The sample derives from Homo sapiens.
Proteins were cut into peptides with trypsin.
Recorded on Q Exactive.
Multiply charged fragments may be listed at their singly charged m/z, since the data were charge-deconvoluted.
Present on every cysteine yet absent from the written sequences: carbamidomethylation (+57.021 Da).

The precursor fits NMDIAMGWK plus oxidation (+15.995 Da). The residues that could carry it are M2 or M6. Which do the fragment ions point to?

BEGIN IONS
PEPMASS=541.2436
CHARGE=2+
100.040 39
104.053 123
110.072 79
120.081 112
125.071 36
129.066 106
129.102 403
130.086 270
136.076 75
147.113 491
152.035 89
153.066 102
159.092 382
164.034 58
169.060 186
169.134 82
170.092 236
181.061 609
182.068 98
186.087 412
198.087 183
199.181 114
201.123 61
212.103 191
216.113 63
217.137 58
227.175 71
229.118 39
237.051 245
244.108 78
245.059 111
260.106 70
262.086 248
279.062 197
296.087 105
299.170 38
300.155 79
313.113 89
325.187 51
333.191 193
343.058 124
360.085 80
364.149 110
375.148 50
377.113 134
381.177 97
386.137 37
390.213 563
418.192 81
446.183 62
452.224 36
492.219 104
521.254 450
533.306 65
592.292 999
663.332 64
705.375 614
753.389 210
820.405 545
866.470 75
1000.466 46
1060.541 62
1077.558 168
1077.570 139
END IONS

The assignment to M2 agrees with y5+ at 592.292, y6+ at 705.375 and y7+ at 820.405, while the assignment to M6 does not. The residue carrying it is M2: NM[+15.9949]DIAMGWK.

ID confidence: firm, 99%
Fragment ions:
| m/z | ion |
|---|---|
| 147.113 | y1+ |
| 333.191 | y2+ |
| 390.213 | y3+ |
| 521.254 | y4+ |
| 592.292 | y5+ |
| 705.375 | y6+ |
| 820.405 | y7+ |
| 262.086 | b2+ |
| 377.113 | b3+ |
| 129.102 | y1-H2O+ |
| 130.086 | y1-NH3+ |
| 198.087 | b2-CH4SO+ |
| 245.059 | b2-NH3+ |
| 313.113 | b3-CH4SO+ |
| 360.085 | b3-NH3+ |
| 201.123 | internal-DI-CO |
| 216.113 | internal-GW-CO |
| 229.118 | internal-DI |
| 244.108 | internal-GW |
| 260.106 | internal-AMG |
| 300.155 | internal-DIA |
| 375.148 | internal-MGW |
| 446.183 | internal-AMGW |
| 104.053 | M immonium |
| 159.092 | W immonium |